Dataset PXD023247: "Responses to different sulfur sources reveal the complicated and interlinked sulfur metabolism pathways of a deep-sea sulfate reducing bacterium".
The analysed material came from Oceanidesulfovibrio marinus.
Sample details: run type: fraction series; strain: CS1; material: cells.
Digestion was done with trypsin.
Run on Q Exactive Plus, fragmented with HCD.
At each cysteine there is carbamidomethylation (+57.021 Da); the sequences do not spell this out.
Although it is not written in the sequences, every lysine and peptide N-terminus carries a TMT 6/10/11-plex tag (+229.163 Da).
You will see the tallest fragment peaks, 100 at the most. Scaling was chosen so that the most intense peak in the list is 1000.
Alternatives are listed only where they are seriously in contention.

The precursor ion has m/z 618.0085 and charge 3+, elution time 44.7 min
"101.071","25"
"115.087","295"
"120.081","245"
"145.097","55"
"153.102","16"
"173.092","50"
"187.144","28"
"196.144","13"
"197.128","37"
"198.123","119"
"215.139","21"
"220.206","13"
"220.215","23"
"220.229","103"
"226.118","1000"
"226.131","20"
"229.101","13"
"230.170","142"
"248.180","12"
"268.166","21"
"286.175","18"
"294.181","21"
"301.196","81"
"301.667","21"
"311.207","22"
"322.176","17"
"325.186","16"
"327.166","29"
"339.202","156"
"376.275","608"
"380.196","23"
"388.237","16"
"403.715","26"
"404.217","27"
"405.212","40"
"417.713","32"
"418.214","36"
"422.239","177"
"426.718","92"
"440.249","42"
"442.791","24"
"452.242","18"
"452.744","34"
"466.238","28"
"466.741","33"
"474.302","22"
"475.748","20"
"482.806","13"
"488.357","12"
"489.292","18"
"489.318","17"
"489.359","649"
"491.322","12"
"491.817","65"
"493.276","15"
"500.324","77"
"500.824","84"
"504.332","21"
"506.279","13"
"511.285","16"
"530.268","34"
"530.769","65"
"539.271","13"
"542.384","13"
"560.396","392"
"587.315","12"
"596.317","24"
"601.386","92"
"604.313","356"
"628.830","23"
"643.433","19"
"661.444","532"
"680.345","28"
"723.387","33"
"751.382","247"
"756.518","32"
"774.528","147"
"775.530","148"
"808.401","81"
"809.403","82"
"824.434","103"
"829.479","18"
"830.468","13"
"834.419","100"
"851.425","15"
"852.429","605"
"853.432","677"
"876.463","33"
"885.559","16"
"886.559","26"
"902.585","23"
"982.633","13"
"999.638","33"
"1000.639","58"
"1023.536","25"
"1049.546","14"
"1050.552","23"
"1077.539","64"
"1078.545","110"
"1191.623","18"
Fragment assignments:
376.275 → y1
504.332 → y2
601.386 → y3
301.196 → y3^2+
829.479 → y5
680.345 → b4
876.463 → b6
1023.536 → b7
388.237 → a2
101.071 → Imm-Q
120.081 → Imm-F
230.170 → whole tag
Sequence: EGYTPVFPMPQK [0.90]
Explained intensity: 14% | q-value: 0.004 | Stretches of unproven order: E1-T4, P5-V6, P8-M9
Likely co-fragmented peptide: GTTDFTPQLTALK [z=3] - y2 489.359, y3 560.396, b4 604.313, y4 661.444, b5 751.382, y5 774.528, b6 852.429, y6 902.585, y7 999.638, b8 1077.539